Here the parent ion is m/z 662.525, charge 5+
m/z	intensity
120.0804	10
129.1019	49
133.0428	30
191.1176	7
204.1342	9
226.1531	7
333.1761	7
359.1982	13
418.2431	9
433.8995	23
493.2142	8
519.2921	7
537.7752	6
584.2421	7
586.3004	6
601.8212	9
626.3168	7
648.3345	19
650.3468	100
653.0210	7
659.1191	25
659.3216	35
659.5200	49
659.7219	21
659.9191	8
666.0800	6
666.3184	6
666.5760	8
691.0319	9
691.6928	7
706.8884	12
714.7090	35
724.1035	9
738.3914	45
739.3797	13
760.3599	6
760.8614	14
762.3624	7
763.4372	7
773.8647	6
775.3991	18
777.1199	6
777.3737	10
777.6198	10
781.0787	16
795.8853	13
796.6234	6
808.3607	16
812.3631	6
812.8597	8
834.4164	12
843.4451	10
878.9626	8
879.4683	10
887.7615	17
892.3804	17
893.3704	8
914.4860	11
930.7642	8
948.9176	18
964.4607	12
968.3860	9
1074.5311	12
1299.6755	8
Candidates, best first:
#1 KAAFTEC[Carbamidomethyl]C[Carbamidomethyl]QAADKAAC[Carbamidomethyl]LLPKLDELRDEGK (prob. 0.99)
Elemental formula: C139H230N40O47S3
Matched intensity: 80%
Order not fixed by the main ion series: K1-F4, D12-K13, L21-E23, L24-D26, G28-K29
Fragment assignments: 120.08 imm F, 129.10 y1-H2O, 133.04 imm C(cam), 204.13 y2, 226.15 internal-PK, 333.18 y3, 359.20 y6(2+), 418.24 b4, 433.90 y11(3+), 519.29 b5, 537.78 y9(2+), 584.24 b10(2+), 586.30 y5-H2O, 601.82 y10(2+), 648.33 b6, 650.35 y11(2+), 659.12 p-NH3(5+), 659.32 p-NH3(5+) iso1, 659.52 p-NH3(5+) iso2, 659.72 p-NH3(5+) iso3, 691.03 y18(3+), 706.89 y12(2+), 714.71 y19(3+), 738.39 y20(3+), 763.44 y13(2+), 781.08 y21(3+), 808.36 b7, 812.36 b15(2+), 812.86 b15(2+) iso1, 834.42 y22(3+), 843.45 y14(2+), 878.96 y15(2+), 879.47 y15(2+) iso1, 887.76 y23(3+), 892.38 b16(2+), 914.49 y16(2+), 930.76 y24(3+), 948.92 b17(2+), 964.46 y25(3+), 968.39 b8, 1074.53 y9, 1299.68 y11

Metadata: Source organism: Homo sapiens. Fragmentation | HCD.